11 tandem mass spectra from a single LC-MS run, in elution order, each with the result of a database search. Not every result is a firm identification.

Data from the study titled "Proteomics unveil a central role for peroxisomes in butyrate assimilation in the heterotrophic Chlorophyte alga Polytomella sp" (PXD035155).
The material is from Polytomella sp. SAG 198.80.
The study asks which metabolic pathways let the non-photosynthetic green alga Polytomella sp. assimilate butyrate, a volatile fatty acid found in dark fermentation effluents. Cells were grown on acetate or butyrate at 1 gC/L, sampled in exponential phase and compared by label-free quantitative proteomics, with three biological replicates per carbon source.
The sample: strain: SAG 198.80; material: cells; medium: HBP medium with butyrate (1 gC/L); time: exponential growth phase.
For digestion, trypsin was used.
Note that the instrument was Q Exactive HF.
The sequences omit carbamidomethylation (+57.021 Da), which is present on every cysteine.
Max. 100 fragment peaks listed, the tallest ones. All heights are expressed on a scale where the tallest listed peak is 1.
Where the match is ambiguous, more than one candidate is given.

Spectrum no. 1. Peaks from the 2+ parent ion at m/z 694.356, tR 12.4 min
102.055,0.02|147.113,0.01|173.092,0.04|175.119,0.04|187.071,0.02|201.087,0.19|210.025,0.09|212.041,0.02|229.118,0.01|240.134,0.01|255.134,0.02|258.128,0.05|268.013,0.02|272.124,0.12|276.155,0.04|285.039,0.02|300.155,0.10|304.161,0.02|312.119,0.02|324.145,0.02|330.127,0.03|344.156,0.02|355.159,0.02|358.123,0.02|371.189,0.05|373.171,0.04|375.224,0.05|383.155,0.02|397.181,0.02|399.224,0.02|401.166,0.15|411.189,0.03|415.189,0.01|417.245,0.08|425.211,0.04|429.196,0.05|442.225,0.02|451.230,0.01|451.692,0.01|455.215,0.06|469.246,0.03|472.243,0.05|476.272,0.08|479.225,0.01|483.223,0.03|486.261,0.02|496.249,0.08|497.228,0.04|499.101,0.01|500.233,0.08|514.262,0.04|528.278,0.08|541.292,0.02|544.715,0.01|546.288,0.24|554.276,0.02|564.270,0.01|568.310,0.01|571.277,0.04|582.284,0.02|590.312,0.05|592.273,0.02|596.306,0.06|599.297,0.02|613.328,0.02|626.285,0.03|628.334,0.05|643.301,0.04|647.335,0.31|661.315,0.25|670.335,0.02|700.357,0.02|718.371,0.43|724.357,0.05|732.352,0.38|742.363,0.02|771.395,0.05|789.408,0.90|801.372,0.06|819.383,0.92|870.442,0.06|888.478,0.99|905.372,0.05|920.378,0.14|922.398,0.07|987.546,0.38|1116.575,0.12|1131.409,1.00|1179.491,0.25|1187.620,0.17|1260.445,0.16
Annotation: none made
First choice: not identified

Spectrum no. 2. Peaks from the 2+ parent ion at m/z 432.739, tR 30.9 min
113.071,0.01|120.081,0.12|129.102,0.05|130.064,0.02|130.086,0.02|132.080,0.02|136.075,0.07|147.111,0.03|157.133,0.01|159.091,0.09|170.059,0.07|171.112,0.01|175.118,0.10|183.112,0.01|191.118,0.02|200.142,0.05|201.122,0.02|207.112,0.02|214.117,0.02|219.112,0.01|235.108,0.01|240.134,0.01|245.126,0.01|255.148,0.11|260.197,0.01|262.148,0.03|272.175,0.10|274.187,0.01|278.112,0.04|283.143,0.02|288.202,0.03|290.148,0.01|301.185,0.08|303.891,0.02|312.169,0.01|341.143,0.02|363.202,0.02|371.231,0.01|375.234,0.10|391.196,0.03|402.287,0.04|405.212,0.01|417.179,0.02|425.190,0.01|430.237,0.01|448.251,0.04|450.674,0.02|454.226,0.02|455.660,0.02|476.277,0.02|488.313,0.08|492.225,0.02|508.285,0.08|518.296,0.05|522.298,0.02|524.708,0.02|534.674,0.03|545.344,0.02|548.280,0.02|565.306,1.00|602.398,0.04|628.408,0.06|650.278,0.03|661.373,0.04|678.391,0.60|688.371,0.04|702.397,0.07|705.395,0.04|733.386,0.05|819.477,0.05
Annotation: 136.08 imm Y; 159.09 imm W; 171.11 internal LG; 175.12 y_1; 272.18 a_2; 278.11 internal GGY; 288.20 y_2; 391.20 internal LGGY; 508.29 y_4; 548.28 y_5-NH3; 565.31 y_5; 678.39 y_6
First choice: WLGGYLR
Confidence: fairly confident, 90%
Modifications: none | Bonds covered: 5 of 6 | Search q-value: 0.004

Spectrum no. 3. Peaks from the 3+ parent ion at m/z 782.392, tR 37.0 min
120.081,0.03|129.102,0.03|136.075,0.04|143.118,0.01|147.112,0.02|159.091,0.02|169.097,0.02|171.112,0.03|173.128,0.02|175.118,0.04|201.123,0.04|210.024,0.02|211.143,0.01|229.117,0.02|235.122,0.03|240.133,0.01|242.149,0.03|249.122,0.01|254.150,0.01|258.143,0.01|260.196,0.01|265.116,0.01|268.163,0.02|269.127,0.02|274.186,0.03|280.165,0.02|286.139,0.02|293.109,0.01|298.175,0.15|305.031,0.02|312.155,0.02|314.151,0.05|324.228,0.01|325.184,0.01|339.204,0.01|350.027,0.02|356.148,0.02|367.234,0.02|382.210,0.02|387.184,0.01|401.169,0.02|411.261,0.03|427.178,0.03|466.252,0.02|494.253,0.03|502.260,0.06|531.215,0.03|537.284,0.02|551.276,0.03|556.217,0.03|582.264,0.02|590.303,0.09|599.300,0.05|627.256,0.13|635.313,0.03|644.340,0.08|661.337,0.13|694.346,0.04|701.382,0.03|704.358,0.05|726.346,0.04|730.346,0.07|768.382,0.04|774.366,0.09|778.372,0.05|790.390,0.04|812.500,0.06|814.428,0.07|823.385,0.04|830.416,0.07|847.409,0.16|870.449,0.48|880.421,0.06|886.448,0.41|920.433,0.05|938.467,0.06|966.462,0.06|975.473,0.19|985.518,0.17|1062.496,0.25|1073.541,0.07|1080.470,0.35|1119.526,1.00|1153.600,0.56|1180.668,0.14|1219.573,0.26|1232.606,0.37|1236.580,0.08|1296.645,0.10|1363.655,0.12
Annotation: none made
First choice: unidentified

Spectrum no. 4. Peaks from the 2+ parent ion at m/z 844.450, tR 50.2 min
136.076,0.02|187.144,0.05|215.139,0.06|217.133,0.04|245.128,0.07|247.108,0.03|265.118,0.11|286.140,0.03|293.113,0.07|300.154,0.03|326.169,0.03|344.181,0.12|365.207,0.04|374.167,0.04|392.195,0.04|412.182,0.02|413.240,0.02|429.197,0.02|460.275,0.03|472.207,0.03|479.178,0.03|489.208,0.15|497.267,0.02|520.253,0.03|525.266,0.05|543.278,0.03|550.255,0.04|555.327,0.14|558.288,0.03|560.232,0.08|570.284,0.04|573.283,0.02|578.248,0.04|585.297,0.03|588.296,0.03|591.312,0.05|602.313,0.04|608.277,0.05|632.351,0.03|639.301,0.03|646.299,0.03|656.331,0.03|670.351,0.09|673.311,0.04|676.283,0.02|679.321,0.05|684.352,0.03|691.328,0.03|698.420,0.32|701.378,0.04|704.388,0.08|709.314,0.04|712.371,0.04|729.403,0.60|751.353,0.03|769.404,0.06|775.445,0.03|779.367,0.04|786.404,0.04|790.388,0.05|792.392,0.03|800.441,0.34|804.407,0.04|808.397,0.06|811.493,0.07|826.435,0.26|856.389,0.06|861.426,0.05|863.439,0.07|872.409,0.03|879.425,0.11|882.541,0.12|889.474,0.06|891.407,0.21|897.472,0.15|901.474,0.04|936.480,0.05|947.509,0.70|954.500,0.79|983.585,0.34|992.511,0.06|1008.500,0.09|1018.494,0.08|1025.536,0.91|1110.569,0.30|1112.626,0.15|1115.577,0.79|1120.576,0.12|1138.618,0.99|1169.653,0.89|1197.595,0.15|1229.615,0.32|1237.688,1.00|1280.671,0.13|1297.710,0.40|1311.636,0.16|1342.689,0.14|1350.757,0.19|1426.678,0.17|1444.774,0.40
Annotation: none made
First choice: none found

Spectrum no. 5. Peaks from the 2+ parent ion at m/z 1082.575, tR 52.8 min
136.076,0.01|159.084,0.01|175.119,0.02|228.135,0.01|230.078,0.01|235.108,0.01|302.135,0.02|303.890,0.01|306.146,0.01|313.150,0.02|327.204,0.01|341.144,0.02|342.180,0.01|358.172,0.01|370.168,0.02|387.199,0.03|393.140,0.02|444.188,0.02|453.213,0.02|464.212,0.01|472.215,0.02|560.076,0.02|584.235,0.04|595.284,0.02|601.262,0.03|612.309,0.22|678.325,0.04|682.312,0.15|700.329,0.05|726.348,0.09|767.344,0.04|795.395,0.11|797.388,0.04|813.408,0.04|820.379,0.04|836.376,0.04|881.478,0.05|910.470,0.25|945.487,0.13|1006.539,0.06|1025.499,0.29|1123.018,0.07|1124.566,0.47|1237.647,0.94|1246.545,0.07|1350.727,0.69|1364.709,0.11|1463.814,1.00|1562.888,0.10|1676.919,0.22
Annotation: none made
First choice: none found

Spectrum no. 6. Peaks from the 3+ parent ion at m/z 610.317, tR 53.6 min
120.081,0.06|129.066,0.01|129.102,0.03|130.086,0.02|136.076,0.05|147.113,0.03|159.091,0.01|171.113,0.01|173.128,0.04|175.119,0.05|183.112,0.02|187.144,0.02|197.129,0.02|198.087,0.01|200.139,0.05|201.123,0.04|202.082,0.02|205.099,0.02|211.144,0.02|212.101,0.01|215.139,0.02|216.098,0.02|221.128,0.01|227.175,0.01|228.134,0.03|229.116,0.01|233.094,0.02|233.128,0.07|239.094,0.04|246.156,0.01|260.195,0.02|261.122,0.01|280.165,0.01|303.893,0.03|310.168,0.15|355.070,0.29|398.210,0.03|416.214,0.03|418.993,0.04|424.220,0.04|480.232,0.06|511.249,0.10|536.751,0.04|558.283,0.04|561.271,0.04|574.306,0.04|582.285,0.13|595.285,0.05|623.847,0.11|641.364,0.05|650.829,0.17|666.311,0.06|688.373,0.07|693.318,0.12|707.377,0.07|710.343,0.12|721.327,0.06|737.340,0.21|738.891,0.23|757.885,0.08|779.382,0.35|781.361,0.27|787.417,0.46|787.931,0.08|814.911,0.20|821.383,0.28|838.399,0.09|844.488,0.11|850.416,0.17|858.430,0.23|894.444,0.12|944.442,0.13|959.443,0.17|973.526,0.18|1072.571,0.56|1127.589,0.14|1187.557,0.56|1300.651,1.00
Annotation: none made
First choice: no peptide assigned

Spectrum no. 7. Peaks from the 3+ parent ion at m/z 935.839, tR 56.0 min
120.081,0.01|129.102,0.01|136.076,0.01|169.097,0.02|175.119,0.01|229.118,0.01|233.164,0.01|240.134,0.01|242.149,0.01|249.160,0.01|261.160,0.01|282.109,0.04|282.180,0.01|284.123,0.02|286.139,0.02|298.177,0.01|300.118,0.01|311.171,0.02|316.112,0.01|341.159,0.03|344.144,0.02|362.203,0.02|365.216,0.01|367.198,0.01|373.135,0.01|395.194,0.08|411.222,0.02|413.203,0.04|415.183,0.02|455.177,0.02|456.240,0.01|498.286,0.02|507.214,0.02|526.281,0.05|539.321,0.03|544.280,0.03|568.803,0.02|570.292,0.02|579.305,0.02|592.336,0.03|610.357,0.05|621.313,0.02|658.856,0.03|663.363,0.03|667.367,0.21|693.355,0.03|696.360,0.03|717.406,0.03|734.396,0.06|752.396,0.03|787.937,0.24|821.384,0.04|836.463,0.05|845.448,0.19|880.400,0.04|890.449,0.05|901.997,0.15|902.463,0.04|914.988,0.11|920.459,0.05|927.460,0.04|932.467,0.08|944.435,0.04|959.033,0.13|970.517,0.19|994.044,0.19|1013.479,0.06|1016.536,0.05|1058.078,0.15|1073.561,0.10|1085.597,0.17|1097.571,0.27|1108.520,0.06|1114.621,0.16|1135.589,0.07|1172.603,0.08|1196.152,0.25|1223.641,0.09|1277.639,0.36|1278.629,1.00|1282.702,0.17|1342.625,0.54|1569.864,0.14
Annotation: 136.08 imm Y; 175.12 y_1; 242.15 internal AAV; 282.18 internal APL; 316.11 b_3; 344.14 internal DEV; 365.22 internal AVPP; 415.18 b_4; 658.86 y_12-NH3 2+; 667.37 y_12 2+; 787.94 y_15 2+; 845.45 y_16 2+; 902.00 y_17 2+; 994.04 y_19 2+; 1058.08 y_20 2+; 1114.62 y_21 2+; 1172.60 b_22-NH3 2+; 1196.15 y_22 2+
First choice: ADEVYLQALLDAAVPPQAPLREQAAR
Confidence: fairly confident, 90%
Modifications: none | Bonds covered: 10 of 25 | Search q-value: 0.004

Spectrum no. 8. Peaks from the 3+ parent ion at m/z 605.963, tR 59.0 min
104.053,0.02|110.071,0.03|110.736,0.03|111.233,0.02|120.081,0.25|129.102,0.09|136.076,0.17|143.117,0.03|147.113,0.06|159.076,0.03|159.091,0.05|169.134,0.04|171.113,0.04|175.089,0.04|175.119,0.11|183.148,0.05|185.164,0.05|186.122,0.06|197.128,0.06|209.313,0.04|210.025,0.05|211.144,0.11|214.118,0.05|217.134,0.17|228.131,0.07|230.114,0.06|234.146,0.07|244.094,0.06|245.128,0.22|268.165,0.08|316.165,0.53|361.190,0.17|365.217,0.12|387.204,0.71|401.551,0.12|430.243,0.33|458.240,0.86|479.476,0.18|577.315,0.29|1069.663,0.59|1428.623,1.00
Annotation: none made
First choice: unassigned

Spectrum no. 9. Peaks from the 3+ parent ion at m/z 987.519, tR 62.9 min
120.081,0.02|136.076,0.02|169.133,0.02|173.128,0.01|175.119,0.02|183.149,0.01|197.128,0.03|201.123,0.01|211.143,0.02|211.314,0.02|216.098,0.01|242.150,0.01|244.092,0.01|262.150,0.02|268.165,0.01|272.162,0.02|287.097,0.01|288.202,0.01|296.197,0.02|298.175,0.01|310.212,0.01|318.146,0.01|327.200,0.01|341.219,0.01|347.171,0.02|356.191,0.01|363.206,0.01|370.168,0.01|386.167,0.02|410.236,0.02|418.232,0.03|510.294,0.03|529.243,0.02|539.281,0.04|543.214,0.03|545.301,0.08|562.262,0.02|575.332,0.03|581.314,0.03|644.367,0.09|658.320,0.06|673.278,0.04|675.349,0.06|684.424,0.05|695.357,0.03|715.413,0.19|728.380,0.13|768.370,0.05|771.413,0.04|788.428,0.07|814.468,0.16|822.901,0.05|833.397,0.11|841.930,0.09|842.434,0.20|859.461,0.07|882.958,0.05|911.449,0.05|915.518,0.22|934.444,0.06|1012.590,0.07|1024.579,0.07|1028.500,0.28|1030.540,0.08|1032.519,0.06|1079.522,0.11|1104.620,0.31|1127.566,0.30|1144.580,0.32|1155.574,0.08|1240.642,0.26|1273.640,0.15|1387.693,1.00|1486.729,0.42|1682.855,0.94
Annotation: none made
First choice: unassigned

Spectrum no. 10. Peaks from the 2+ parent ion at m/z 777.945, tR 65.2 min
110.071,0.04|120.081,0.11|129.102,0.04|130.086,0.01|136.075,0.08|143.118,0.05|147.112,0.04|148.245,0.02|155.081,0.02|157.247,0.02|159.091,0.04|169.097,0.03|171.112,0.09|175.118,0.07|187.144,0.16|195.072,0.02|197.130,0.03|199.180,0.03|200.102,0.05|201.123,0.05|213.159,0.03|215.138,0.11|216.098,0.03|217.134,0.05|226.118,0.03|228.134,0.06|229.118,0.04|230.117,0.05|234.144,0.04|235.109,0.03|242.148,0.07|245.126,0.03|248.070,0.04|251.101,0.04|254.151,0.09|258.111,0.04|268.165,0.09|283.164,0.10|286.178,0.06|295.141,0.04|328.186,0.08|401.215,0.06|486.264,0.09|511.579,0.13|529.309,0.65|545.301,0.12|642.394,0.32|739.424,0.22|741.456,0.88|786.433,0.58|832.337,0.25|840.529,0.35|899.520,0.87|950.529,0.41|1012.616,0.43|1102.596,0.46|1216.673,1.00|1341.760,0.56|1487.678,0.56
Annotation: 175.12 y_1; 187.14 a_2; 197.13 b_2-H2O; 215.14 b_2; 268.17 b_3-H2O; 286.18 b_3; 545.30 y_4; 786.43 y_6; 899.52 y_7; 1012.62 y_8
First choice: TLAQEILQLIQER
Confidence: leaning, 75%

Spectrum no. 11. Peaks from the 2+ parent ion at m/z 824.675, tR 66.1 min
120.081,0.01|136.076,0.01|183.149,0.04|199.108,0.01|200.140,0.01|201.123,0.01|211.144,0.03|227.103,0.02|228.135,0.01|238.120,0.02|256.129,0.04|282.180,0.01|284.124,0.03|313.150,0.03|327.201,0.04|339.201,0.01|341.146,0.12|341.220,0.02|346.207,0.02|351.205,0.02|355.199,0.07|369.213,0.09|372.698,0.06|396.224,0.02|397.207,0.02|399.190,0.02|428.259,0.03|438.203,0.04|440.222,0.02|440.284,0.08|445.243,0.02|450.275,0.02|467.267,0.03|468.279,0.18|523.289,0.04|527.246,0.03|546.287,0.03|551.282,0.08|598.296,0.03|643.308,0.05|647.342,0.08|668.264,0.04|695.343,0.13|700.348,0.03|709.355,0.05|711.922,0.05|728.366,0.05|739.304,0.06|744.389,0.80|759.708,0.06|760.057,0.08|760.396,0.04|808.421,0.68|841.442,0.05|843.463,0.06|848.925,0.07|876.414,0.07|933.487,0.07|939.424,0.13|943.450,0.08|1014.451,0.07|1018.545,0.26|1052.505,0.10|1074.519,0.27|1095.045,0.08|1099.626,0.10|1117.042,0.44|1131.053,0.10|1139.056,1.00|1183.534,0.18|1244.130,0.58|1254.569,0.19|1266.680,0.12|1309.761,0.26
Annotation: none made
First choice: not identified